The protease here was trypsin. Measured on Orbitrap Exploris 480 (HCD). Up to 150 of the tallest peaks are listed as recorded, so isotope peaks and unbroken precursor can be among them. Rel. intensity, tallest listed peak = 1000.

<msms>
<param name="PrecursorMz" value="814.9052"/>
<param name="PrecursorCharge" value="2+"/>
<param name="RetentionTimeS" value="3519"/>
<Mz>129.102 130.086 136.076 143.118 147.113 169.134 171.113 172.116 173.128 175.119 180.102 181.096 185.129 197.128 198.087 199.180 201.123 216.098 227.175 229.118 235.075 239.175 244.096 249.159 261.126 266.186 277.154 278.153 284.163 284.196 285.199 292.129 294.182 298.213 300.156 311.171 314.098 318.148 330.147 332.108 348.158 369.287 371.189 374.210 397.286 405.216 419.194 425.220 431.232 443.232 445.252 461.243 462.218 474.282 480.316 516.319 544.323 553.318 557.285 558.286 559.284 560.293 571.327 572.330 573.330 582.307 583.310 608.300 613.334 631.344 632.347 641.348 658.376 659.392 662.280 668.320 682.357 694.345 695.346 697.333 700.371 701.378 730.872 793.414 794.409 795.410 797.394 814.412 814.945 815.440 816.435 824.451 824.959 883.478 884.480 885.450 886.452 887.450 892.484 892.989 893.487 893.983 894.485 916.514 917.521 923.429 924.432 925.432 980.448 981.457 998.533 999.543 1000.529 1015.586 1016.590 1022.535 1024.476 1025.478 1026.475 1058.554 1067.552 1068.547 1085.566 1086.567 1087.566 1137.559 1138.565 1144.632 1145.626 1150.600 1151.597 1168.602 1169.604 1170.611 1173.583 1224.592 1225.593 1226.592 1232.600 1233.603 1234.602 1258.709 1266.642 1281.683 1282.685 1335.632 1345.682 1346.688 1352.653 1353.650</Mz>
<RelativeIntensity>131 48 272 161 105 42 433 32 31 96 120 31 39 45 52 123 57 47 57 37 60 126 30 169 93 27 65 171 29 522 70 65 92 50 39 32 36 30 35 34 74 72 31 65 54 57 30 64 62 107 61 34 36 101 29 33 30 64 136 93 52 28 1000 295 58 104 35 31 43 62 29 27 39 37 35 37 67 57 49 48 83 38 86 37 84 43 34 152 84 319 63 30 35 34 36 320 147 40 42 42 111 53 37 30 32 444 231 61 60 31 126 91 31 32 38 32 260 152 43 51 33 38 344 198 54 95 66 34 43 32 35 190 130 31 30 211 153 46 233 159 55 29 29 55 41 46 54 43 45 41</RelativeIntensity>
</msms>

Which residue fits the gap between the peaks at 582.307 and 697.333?
Taking the difference yields 115.026, in agreement with aspartate (D), residue mass 115.027.

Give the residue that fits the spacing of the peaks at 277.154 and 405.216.
Taking the difference yields 128.062, in agreement with glutamine (Q), residue mass 128.059.

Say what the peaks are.
175.119 -> y1; 582.307 -> y4; 697.333 -> y5; 923.429 -> y7; 462.218 -> y7++; 1024.476 -> y8; 1137.559 -> y9; 1224.592 -> y10; 1352.653 -> y11; 277.154 -> b2; 405.216 -> b3; 1335.632 -> y11-NH3; 668.320 -> y11-NH3++; 249.159 -> a2; 136.076 -> imm(Y); 583.310 -> y4 iso1; 924.432 -> y7 iso1; 925.432 -> y7 iso2; 1025.478 -> y8 iso1; 1026.475 -> y8 iso2; 1138.565 -> y9 iso1; 1225.593 -> y10 iso1; 1226.592 -> y10 iso2; 1353.650 -> y11 iso1

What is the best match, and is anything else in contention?
* LYQSLTPEDLYMR 99%
Another precursor seems to contribute: VALIM(ox)SLANEPPVMK, 2+, precursor 814.94. Ions: 147.113 -> y1; 171.113 -> b2; 278.153 -> y2; 284.196 -> b3; 571.327 -> y5; 631.344 -> b6; 700.371 -> y6; 814.412 -> y7; 885.450 -> y8; 998.533 -> y9; 1058.554 -> b10; 1085.566 -> y10; 1232.600 -> y11; 1345.682 -> y12